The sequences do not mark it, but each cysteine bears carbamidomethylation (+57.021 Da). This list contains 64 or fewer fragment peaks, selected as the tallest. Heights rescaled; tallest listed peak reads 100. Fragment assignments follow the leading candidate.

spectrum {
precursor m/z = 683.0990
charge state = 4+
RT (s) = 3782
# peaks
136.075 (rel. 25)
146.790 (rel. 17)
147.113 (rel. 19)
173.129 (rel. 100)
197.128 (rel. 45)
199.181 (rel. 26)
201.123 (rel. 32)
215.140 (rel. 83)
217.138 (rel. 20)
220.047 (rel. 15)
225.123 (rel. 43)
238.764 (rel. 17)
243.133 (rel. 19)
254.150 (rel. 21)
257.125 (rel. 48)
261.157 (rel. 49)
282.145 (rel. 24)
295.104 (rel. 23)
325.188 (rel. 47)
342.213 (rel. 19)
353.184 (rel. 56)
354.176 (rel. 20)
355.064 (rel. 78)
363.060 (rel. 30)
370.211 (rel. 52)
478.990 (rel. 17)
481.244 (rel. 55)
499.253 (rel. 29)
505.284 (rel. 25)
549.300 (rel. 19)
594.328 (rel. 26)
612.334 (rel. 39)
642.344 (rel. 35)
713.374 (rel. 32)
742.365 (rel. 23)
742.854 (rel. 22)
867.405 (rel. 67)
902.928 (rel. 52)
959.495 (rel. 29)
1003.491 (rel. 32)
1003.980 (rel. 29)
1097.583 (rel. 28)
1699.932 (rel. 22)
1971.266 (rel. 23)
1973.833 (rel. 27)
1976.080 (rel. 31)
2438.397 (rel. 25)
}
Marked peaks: y1 +K (147.113), y2 +N (261.157), y4 +ML (505.284), y5 +H (642.344), y6 +A (713.374), y8 +FV (959.495), y12^2 (742.365), y14^2 +SY (867.405), y15^2 +A (902.928), b2 +EL (243.133), b5 +GAQ (499.253), b6 +L (612.334), b2-H2O (225.123), b3-H2O (282.145), b4-H2O (353.184), b5-H2O (481.244), b6-H2O (594.328), a2 (215.140), int LS-CO (173.129), int LS (201.123), int GAQ (257.125), int LGAQ (370.211), Imm-Y (136.075)
Assignment: ELGAQLLSLASYEEEHFVAHMLNK (confidence 0.99)
Modified residues: none
Formula: C122H189N31O38S
Monoisotopic mass: 2728.3531 Da
Bonds covered: 12 of 23
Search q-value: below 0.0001
Species: Mus musculus
Observed mass: 2728.367 Da
Residues whose order the peaks leave open: E1-L2, G3-Q5, L7-L9, S11-Y12, E13-H16, F17-V18, M21-L22

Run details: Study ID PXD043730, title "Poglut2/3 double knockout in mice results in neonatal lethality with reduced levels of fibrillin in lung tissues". Taxon: Mus musculus. Peptides were produced with trypsin as the protease. Acquisition details: instrument Q Exactive, fragmentation HCD.